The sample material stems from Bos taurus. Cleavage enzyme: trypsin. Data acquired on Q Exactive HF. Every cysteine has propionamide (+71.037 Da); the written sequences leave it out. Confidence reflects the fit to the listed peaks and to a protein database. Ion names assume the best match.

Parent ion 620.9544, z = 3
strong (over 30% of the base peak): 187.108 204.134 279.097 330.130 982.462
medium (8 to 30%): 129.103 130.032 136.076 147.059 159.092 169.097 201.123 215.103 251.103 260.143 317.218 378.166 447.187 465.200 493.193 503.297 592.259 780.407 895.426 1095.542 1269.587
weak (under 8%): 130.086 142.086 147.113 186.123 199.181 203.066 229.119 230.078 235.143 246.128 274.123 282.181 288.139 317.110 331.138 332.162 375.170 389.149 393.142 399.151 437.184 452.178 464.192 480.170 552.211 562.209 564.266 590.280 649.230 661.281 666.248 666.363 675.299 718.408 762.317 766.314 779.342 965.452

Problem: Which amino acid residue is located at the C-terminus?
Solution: That is lysine (K).

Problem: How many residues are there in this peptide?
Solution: 15 residues long.

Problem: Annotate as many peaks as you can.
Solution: 129.103 y(1)-H2O, 130.086 y(1)-NH3, 136.076 Y immonium, 147.113 y(1), 159.092 W immonium, 186.123 y(2)-H2O, 187.108 a(2), 201.123 int IS, 203.066 int SD, 204.134 y(2), 215.103 b(2), 230.078 int DN, 246.128 int VC-CO, 251.103 int DY-CO, 260.143 int CI-CO, 274.123 int VC, 279.097 int DY, 288.139 int CI, 317.110 int SDN, 317.218 y(3), 330.130 b(3), 375.170 int CIS, 378.166 int VDY, 393.142 int DNY, 437.184 int YVC, 464.192 int NYW, 465.200 a(4), 480.170 int SDNY, 493.193 b(4), 503.297 y(4), 552.211 int DYVC, 564.266 a(5), 592.259 b(5), 666.363 y(5), 766.314 b(6), 780.407 y(6), 895.426 y(7), 982.462 y(8), 1095.542 y(9), 1269.587 y(10)

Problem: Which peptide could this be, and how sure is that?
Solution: DVDYVCISDNYWLGK
ID confidence: 0.99

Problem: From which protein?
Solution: Cytosolic non-specific dipeptidase (CNDP2, Q3ZC84), residues 187 to 201.

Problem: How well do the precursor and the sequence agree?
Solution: Compared with the calculated m/z (620.9539), the error amounts to +0.7 ppm.

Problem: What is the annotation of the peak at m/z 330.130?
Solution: What appears at m/z 330.130 is b(3), namely the first 3 residues (DVD), charge 1+.

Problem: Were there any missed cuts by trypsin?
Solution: Missed cleavages: none.